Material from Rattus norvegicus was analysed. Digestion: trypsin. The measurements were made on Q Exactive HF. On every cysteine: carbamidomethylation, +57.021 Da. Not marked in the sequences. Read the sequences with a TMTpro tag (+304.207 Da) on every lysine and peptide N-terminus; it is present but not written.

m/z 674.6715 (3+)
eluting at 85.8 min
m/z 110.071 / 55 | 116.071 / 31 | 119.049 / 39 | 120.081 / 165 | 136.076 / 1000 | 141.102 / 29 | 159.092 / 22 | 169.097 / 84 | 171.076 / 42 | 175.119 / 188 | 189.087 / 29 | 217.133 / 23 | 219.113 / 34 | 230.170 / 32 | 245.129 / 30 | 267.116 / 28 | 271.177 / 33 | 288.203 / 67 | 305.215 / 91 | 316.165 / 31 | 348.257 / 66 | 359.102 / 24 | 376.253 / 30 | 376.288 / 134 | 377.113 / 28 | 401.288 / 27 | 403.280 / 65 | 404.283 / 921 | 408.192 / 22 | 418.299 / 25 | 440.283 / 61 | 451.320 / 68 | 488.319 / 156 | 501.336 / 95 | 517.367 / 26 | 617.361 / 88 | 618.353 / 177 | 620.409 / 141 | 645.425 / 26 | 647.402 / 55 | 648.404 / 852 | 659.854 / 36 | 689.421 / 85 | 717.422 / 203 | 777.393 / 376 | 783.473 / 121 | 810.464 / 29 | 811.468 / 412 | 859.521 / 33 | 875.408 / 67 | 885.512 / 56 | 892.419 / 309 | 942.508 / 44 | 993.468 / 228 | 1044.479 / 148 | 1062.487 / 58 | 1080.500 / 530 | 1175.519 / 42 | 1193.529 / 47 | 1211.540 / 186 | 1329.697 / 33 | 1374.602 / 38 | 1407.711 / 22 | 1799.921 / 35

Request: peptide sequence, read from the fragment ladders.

Precursor m/z 674.6715, charge 3+, neutral mass 2020.993 Da.

y fragments, read from the C-terminus, starting with one water and one proton (19.018):
y1 175.119: +156.101 = R
y2 288.203: +113.084 = L/I
y3 401.288: +113.085 = L/I
y4 488.319: +87.031 = S
y5 617.361: +129.042 = E
y6 777.393: +160.032 = C(+57.02)
y7 892.419: +115.026 = D
y8 993.468: +101.049 = T
y9 1080.500: +87.032 = S
y10 1211.540: +131.040 = M
y11 1374.602: +163.062 = Y
Gap from the last y ion to MH+: 647.40 = an unresolved gap

b series, read from the N-terminus, starting from a proton (1.007):
b1 404.283: +403.276 = V with the terminal +304.21
b2 501.336: +97.053 = P
b3 648.404: +147.068 = F
b4 811.468: +163.064 = Y
b5 942.508: +131.040 = M

Peptide matched to the spectrum: VPFYMSTDCESILR, computed mass 2020.992 Da. Telling L from I takes more than these masses.

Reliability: 99%
Peak identities:
mz,ion
120.081,imm(F)
136.076,imm(Y)
171.076,ST-H2O internal
175.119,y1
189.087,ST internal
217.133,PF-CO internal
245.129,PF internal
271.177,y2-NH3
288.203,y2
305.215,tag ion
359.102,TDC-H2O internal
376.288,a1
377.113,TDC internal
401.288,y3
404.283,b1
408.192,PFY internal
488.319,y4
501.336,b2
617.361,y5
620.409,a3
648.404,b3
777.393,y6
783.473,a4
811.468,b4
892.419,y7
942.508,b5
993.468,y8
1062.487,y9-H2O
1080.500,y9
1193.529,y10-H2O
1211.540,y10
1374.602,y11